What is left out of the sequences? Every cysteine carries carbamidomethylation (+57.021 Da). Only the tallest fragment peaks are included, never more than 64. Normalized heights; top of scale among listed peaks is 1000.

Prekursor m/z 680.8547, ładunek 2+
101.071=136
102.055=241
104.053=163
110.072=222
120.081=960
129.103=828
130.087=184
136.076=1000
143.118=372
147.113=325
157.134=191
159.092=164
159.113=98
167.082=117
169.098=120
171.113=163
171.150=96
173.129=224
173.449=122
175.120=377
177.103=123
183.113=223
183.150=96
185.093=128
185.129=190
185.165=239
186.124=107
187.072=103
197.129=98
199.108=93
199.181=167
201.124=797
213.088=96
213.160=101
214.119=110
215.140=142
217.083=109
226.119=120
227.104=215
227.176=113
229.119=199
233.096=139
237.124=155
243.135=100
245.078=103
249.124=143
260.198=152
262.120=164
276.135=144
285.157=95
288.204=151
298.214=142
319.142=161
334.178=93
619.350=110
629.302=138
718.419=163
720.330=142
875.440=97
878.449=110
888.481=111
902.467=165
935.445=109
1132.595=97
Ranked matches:
1) EVADEVVMIDIK [90%]
Elemental formula: C59H101N13O21S
Error: -0.5 ppm
Matched intensity: 26%
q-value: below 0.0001
Measured neutral mass: 1359.695 Da
Order taken from the database: E1-V2, A3-V6, M8-D10
Fragment annotation: 147.113 y1+ +K, 260.198 y2+ +I, 619.350 y5+ +MID, 718.419 y6+ +V, 1132.595 y10+, 229.119 b2+ +EV, 129.103 y1-H2O+, 130.087 y1-NH3+, 102.055 a1+, 201.124 a2+, 104.053 imm M

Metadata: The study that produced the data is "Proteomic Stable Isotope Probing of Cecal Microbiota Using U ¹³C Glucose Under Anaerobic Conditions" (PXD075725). The sample: organism: mouse cecal microbiota; treatment: 100% U-13C glucose labelling; medium: deoxygenated M9 medium with 0.3 g/L sodium thioglycolate; setting: anaerobic incubation. Enzyme used for proteolysis: trypsin. Acquisition: HCD on Orbitrap Fusion Lumos.